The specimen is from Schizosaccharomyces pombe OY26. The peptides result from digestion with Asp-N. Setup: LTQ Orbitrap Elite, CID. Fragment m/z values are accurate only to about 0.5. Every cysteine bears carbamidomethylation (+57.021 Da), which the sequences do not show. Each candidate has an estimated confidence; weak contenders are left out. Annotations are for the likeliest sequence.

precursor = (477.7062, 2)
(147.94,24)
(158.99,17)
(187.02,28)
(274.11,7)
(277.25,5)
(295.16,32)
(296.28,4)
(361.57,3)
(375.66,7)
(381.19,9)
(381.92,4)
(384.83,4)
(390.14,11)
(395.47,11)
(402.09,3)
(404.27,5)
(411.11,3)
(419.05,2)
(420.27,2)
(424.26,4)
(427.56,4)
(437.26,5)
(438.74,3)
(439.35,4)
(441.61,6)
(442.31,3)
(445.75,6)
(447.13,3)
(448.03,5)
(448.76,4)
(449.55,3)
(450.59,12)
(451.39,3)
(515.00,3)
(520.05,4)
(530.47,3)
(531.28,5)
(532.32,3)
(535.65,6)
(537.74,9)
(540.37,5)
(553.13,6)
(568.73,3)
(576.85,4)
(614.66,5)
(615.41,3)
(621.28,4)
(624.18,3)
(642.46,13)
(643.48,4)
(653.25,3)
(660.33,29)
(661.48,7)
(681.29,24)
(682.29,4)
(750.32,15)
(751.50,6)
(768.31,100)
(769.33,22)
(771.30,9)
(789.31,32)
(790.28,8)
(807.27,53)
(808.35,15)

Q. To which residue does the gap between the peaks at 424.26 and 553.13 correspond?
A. That is a gap of 128.87, so it matches glutamate (E) (residue mass 129.04).

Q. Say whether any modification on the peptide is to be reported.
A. No reportable modification.

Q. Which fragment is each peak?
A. y1 147.94, a2 158.99, b2 187.02, b3 274.11, y2 295.16, b4 402.09, y3 424.26, b5 531.28, y4 553.13, b6 660.33, b6+i 661.48, y5 681.29, y5+i 682.29, y6-H2O 750.32, y6-H2O+i 751.50, y6 768.31, y6+i 769.33, b7-H2O 789.31, b7 807.27, b7+i 808.35

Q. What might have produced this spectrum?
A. DASKEEFE
Confidence: 99%

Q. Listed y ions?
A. y1, y2, y3, y4, y5 and y6.